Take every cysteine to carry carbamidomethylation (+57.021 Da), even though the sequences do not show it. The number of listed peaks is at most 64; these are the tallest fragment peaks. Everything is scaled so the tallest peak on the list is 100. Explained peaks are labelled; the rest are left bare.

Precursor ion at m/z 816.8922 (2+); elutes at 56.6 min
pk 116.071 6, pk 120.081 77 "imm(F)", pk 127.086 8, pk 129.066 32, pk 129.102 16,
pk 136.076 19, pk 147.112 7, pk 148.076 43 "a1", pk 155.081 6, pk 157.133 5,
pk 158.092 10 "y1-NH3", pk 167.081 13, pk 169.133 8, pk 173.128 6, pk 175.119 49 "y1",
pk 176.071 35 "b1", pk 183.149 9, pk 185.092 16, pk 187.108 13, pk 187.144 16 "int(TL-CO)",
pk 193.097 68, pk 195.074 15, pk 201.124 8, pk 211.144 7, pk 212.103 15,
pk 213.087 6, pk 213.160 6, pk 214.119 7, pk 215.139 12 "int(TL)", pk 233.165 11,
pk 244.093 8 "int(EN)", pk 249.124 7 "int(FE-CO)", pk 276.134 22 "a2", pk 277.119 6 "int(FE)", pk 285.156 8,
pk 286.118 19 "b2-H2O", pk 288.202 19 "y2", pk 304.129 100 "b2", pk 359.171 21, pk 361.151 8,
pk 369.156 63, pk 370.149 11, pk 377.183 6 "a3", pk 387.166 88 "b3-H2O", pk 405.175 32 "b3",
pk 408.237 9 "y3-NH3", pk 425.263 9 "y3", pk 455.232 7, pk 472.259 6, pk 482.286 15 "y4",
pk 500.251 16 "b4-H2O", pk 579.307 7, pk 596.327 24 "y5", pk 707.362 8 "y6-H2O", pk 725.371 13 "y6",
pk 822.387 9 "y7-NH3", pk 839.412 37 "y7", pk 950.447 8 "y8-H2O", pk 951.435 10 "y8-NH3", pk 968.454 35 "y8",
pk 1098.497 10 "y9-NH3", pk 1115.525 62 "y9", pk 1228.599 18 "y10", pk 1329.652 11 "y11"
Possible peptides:
#1 (+27.99)-FQTLFENENGHIR | highly likely
Molecular formula: C72H105N21O23 | Precursor mass error: +0.4 ppm | Matched intensity: 66% | Bond coverage: 12 of 12 | Precursor neutral mass: 1631.770 Da

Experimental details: Digestion: trypsin. Fragmentation | HCD.